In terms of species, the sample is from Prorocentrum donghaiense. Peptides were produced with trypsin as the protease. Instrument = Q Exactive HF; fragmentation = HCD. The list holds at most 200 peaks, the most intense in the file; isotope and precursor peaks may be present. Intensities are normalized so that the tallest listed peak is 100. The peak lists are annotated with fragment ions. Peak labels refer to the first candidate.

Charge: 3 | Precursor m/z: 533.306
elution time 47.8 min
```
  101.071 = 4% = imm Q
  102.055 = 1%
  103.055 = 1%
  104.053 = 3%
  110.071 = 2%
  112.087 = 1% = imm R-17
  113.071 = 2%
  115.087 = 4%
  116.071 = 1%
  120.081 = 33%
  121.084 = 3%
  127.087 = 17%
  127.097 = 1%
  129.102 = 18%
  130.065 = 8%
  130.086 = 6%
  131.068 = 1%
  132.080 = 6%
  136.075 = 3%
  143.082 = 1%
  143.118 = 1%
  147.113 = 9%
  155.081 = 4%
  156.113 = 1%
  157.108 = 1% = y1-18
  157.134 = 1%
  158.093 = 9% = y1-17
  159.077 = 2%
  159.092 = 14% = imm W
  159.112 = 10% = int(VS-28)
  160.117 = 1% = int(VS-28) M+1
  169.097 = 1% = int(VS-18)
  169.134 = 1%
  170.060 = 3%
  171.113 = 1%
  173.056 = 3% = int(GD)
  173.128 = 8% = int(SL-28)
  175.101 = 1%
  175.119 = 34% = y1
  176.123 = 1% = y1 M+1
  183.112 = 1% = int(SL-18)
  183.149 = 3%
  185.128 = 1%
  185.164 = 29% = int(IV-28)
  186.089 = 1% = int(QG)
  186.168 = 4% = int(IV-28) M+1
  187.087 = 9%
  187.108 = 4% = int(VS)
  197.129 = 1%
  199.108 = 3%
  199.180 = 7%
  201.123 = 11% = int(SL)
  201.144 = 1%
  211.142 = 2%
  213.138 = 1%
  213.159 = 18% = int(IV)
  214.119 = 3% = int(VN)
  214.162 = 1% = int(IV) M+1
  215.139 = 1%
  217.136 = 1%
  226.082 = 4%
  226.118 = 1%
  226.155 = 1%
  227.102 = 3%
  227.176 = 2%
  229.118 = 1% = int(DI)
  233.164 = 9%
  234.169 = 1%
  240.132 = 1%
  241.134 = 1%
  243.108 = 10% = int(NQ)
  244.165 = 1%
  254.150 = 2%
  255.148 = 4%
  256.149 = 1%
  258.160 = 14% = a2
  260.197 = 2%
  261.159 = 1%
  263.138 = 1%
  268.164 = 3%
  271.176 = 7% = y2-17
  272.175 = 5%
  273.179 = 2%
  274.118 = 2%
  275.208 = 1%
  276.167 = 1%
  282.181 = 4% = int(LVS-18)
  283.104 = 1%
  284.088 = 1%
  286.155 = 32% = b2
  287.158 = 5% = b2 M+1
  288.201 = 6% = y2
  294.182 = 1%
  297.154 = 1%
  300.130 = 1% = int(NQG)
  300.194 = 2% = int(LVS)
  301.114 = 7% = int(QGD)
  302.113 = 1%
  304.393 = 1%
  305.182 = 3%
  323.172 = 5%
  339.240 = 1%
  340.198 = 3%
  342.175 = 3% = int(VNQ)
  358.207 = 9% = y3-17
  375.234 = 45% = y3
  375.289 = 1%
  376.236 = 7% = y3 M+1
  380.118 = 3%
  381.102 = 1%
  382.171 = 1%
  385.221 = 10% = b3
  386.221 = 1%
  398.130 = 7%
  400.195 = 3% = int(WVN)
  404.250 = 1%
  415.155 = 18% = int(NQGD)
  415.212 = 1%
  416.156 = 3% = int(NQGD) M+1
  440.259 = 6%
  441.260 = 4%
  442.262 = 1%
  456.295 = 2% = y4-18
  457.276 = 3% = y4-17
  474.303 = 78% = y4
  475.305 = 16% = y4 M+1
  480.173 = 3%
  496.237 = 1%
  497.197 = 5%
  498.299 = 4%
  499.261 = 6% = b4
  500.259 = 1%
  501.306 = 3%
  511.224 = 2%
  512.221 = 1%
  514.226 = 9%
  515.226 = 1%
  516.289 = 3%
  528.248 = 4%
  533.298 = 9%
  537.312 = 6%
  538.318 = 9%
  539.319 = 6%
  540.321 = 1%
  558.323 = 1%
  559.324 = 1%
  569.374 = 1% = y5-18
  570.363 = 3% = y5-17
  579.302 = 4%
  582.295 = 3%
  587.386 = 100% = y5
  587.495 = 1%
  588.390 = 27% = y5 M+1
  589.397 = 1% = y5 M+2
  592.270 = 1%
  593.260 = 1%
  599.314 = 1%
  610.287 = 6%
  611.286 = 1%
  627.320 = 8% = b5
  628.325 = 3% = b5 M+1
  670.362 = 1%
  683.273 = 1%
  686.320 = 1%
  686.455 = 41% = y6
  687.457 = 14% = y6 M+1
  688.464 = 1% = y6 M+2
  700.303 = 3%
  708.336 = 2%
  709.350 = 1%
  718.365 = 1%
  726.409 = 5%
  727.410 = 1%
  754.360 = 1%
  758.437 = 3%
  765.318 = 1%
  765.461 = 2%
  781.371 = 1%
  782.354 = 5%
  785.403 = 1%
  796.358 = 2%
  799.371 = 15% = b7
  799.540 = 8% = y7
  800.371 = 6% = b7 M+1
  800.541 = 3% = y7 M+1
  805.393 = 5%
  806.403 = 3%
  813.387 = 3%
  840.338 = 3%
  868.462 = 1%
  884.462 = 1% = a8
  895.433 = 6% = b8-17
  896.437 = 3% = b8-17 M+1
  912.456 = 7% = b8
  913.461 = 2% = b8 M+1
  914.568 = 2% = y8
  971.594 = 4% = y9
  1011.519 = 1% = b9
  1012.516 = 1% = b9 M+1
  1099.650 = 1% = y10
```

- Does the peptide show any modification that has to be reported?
  No, there is none to report.

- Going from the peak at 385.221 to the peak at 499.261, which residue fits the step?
  Gap 114.040: asparagine (N), residue mass 114.043.

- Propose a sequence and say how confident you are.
  * VWVNQGDIVLVSLR (confidence 99%)

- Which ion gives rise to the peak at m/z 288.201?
  For m/z 288.201, the assignment is y2: the last 2 residues (LR), charge 1+.

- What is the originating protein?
  Eukaryotic translation initiation factor 4C (PCOR1329_LOCUS35887, A0ABN9VGN2, Prorocentrum cordatum), residues 68 to 81; number of other genes with the same peptide: 1.

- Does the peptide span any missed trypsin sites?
  No missed sites.